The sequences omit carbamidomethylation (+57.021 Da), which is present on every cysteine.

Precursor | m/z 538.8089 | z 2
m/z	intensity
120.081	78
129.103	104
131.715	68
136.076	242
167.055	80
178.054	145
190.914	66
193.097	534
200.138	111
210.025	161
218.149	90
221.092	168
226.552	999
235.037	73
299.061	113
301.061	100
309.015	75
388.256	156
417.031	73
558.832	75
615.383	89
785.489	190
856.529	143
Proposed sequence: GYAGLNIGIAK
Posterior probability: 99%
Next best: -
Molecular formula: C49H81N13O14
Calculated mass: 1075.6026 Da
Error: +0.6 ppm
Intensity explained: 46%
Cleavages seen: 5 of 10
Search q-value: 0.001
Source protein: DUF5723 domain-containing protein (CBS1_07085, A0ABX5QSX5)
Ions assigned: [(218.149, "y2 +AK"), (388.256, "y4 +GI"), (615.383, "y6 +NI"), (785.489, "y8 +GL"), (856.529, "y9 +A"), (221.092, "b2 +GY"), (129.103, "y1-H2O"), (200.138, "y2-H2O"), (193.097, "a2"), (136.076, "imm(Y)")]

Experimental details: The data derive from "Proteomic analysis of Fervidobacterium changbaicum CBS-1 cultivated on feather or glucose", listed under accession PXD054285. Organism: Fervidobacterium changbaicum. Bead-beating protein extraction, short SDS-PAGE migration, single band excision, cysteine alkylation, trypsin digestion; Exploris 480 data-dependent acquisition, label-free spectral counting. Experimental condition: strain: CBS-1; genome: CP026721. The peptides come from proteins digested with trypsin. For these measurements the instrument was Orbitrap Exploris 480.